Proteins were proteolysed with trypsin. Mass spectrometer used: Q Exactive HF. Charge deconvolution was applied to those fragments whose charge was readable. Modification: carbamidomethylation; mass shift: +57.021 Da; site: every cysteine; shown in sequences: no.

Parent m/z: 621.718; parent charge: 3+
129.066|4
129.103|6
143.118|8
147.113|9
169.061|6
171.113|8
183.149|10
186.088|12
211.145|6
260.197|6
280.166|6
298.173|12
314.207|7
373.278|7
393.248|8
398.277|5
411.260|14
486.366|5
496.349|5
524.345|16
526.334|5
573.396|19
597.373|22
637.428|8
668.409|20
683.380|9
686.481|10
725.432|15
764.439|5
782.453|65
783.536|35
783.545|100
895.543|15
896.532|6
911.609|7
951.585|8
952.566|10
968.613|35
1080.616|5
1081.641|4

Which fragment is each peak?
y(1) +K (147.113) | y(2) +L (260.197) | y(3) +L (373.278) | y(4) +L (486.366) | y(5) +S (573.396) | y(6) +L (686.481) | y(7) +P (783.536) | y(9) +GQ (968.613) | b(4) (398.277) | b(6) +AG (526.334) | b(7) +A (597.373) | b(8) +A (668.409) | b(9) +G (725.432) | b(10) +G (782.453) | b(11) +I (895.543) | b(12) +G (952.566) | b(13) +Q (1080.616) | y(1)-H2O (129.103) | y(9)-NH3 (951.585) | b(10)-H2O (764.439) | AG internal (129.066) | AV-CO internal (143.118) | AV internal (171.113) | PL-CO internal (183.149) | GQ internal (186.088) | PL internal (211.145) | LSL internal (314.207) | PLSL internal (411.260) | PLSLL internal (524.345) | PLSLLL internal (637.428)

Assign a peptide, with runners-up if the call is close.
1. KAVVAGAAGGIGQPLSLLLK, 99%

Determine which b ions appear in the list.
b4, b6, b7, b8, b9, b10, b11, b12 and b13.